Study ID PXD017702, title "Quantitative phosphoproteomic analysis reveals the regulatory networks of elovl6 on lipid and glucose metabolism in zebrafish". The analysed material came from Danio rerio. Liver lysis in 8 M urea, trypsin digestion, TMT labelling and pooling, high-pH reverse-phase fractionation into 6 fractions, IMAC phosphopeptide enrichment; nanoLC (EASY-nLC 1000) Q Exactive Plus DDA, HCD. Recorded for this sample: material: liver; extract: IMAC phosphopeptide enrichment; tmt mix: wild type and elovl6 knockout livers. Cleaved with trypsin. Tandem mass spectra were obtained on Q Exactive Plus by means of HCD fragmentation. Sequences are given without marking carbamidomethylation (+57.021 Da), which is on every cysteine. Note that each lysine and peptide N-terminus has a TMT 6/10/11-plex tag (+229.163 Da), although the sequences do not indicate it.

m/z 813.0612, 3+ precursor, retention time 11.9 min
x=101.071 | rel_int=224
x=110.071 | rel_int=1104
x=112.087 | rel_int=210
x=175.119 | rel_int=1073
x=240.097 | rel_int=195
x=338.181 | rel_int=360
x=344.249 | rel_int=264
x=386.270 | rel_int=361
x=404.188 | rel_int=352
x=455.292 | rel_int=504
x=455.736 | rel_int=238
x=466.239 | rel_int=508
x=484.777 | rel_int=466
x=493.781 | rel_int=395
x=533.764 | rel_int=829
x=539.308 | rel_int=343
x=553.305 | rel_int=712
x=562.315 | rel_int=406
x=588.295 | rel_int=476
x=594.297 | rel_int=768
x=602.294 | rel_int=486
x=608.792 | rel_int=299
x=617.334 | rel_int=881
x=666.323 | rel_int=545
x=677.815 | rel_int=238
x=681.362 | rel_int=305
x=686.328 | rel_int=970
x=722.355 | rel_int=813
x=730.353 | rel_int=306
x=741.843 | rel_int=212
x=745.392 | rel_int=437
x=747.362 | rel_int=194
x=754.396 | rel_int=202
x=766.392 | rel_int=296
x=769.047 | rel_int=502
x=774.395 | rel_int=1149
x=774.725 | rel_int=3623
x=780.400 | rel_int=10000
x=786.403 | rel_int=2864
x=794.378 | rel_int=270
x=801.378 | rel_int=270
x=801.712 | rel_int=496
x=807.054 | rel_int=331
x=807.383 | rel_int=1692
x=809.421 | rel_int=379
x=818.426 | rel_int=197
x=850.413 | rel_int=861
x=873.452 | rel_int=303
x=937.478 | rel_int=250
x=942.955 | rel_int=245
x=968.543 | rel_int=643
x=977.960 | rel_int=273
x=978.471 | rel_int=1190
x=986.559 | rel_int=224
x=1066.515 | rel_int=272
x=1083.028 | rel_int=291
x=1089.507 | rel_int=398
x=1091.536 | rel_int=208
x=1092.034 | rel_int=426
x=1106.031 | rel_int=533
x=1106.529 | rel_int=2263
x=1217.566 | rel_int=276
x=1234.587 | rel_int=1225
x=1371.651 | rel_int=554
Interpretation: RS[+79.9663]GQSLQHQQQQQQQYR
Probability correct: 0.80
Runners-up: RSGQS[+79.9663]LQHQQQQQQQYR [0.20]
The site of the modification is ambiguous.
Taxon: Danio rerio
Neutral mass: 2436.162 Da
Annotated peaks under the best match: precursor-98^3+ (780.400), y8 (1106.529), precursor-17^3+ (807.383), y9 (1234.587), y7 (978.471), immonium H (110.071), y1 (175.119), y10^2+ (686.328), b9-98^2+ (617.334), y6 (850.413), b7^2+ (533.764), y5 (722.355), y4 (594.297), b8-98^2+ (553.305), b7-98 (968.543), y10 (1371.651), b9^2+ (666.323), y3 (466.239), b2-98 (455.292), b8^2+ (602.294), b7-98^2+ (484.777), b11-98^2+ (745.392), y8-17 (1089.507), b12-98^2+ (809.421), b1 (386.270), y2 (338.181), b5-18^2+ (404.188), precursor-18^3+ (807.054), b10^2+ (730.353), b10-98^2+ (681.362), b13-98^2+ (873.452), y9-17 (1217.566), b14-17^2+ (977.960), b7 (1066.515), b11^2+ (794.378), b14-98^2+ (937.478), y15^2+ (942.955), y10-17^2+ (677.815), immonium Q (101.071), y11-17^2+ (741.843), immonium R-17 (112.087)